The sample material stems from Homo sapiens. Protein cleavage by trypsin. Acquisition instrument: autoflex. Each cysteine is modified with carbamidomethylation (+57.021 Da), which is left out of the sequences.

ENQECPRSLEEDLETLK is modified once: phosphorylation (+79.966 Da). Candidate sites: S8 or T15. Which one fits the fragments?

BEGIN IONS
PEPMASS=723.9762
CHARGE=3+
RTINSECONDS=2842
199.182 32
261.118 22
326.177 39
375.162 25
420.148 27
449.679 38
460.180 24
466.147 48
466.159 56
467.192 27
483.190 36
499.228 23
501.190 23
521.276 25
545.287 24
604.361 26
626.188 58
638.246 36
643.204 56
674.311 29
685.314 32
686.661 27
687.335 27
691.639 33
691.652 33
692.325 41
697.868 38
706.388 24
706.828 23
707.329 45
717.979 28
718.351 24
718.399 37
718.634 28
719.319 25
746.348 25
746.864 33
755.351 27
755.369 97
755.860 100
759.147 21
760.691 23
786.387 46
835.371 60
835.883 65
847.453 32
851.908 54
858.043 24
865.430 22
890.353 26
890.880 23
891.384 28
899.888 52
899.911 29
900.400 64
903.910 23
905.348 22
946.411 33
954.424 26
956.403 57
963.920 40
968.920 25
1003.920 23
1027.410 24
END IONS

y9^2 at 545.287, y6 at 718.399 and y7 at 847.453 can be matched with the modification on S8, but not with it on T15. S8 carries the modification: ENQECPRS(ph)LEEDLETLK.

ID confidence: 98%
Ion assignments: 483.190 = b4-18, 501.190 = b4, 545.287 = y9^2, 643.204 = b5-18, 706.388 = y12-98^2, 706.828 = y11^2, 717.979 = parent-18^3, 718.399 = y6, 746.348 = y12-18^2, 746.864 = y12-17^2, 755.369 = y12^2, 786.387 = y13-98^2, 835.371 = y13^2, 847.453 = y7, 890.880 = y14-18^2, 891.384 = y14-17^2, 899.911 = y14^2, 905.348 = b14^2, 963.920 = y15^2, 1003.920 = b16-17^2